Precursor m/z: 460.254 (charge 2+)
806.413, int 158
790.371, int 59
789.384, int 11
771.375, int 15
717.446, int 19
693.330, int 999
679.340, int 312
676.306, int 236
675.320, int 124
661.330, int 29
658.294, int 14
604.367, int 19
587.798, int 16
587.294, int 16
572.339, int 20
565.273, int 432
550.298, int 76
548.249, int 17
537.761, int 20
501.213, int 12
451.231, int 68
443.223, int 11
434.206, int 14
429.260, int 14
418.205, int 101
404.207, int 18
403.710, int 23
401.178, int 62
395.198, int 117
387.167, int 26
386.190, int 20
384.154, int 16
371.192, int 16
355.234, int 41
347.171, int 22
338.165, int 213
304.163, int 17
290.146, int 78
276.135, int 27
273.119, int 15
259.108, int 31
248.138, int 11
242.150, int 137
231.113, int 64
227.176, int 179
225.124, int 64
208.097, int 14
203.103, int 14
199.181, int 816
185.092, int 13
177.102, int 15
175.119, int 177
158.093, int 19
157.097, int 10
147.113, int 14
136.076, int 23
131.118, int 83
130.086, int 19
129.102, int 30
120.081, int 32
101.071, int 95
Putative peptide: IIQFQDR
Reliability: 99%
Modifications: none; Chemical formula: C41H66N12O12; Monoisotopic mass: 918.4923 Da; Bond coverage: 6 of 6; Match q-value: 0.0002; Neutral mass: 918.493 Da; Order not fixed by the main ion series: none
Annotated peaks: 101.07 = immonium Q | 120.08 = immonium F | 158.09 = y1-NH3 | 175.12 = y1 | 199.18 = a2 | 227.18 = b2 | 242.15 = internal IQ | 248.14 = internal QF-CO | 273.12 = y2-NH3 | 276.14 = internal QF | 290.15 = y2 | 338.17 = y5-H2O++ | 347.17 = y5++ | 355.23 = b3 | 395.20 = y6-NH3++ | 401.18 = y3-NH3 | 403.71 = y6++ | 418.21 = y3 | 548.25 = y4-NH3 | 565.27 = y4 | 675.32 = y5-H2O | 676.31 = y5-NH3 | 693.33 = y5 | 789.38 = y6-NH3 | 806.41 = y6

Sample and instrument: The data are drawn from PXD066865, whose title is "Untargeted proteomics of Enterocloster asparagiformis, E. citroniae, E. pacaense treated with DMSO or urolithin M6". Recorded for this sample: material: cell lysate; treatment: vehicle (DMSO); time: 4 h. Enzymatic digestion was performed using trypsin. These spectra were measured on Orbitrap Fusion.